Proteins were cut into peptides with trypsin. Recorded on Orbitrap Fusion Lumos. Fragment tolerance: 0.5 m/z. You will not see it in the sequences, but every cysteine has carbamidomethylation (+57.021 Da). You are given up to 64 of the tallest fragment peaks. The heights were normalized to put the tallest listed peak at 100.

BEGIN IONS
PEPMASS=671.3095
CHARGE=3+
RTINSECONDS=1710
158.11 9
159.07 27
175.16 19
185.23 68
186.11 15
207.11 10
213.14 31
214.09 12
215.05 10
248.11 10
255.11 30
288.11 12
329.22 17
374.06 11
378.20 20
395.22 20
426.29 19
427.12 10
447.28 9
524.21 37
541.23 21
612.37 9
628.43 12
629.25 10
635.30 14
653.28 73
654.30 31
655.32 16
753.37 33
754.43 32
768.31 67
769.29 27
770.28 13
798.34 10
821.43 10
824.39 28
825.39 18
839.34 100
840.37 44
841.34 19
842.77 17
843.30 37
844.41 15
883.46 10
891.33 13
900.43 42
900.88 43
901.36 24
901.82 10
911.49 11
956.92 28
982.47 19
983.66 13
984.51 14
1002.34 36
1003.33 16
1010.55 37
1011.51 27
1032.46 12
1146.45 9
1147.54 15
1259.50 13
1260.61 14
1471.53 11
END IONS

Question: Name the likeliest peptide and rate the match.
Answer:
* VLDGRPDAWYADEEYGR (99%)

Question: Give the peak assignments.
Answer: 175.16 is y1, 395.22 is y3, 524.21 is y4, 653.28 is y5, 768.31 is y6, 839.34 is y7, 1002.34 is y8, 1259.50 is y10, 1471.53 is y12, 843.30 is y14++, 900.88 is y15++, 956.92 is y16++, 213.14 is b2, 541.23 is b5, 753.37 is b7, 824.39 is b8, 1010.55 is b9, 158.11 is y1-NH3, 378.20 is y3-NH3, 635.30 is y5-H2O, 185.23 is a2, 891.33 is b15++ or y15-H2O++, 159.07 is immonium W, 654.30 is y5 iso1, 769.29 is y6 iso1, 825.39 is b8 iso1, 840.37 is y7 iso1, 1003.33 is y8 iso1, 1011.51 is b9 iso1

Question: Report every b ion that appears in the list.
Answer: b2, b5, b7, b8 and b9.

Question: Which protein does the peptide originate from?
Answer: Lipoxygenase (CHLRE_12g512300v5, A0A2K3D2I6), residues 553 to 569.

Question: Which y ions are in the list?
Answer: y1, y3, y4, y5, y6, y7, y8, y10, y12, y14, y15 and y16.